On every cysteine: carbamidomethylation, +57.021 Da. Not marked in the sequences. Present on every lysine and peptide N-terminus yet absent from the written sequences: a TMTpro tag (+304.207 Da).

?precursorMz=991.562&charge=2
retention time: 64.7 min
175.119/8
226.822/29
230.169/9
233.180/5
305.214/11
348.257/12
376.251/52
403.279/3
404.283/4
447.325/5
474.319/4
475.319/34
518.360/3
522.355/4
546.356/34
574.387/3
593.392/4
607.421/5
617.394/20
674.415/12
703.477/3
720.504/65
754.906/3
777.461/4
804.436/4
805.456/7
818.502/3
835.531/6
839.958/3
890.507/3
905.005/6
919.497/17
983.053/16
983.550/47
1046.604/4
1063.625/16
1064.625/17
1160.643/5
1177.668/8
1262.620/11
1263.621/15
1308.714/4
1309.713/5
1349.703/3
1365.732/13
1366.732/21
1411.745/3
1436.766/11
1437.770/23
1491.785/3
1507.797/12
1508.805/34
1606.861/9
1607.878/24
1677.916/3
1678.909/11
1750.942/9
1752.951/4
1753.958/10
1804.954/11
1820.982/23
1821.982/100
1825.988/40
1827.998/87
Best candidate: AVAAGMNPMDLKR
Assignment confidence: 0.99
Chemical formula: C73[13C]14H150N20[15N]4O23S2
Calculated mass: 1981.1098 Da
Matched intensity: 47%
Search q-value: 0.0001
Residues the ladder does not order: P8-M9
Peak annotations: 720.504 y3; 376.251 b1; 475.319 b2; 546.356 b3; 1366.732 y9 isotope; 617.394 b4; 919.497 b7; 1064.625 y6 isotope; 1063.625 y6; 983.053 precursor-NH3++; 1263.621 b10 isotope; 1365.732 y9; 674.415 b5; 348.257 a1; 1507.797 y11; 305.214 cleaved tag; 1436.766 y10; 1262.620 b10; 1606.861 y12; 175.119 y1; 1177.668 y7; 805.456 b6; 835.531 y4; 607.421 y2; 447.325 a2; 1309.713 y8 isotope; 1160.643 y7-NH3; 777.461 a6; 1046.604 y6-NH3; 1308.714 y8; 703.477 y3-NH3; 518.360 a3; 818.502 y4-NH3

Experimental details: The proteins were cleaved with trypsin. Acquired on Orbitrap Fusion Lumos.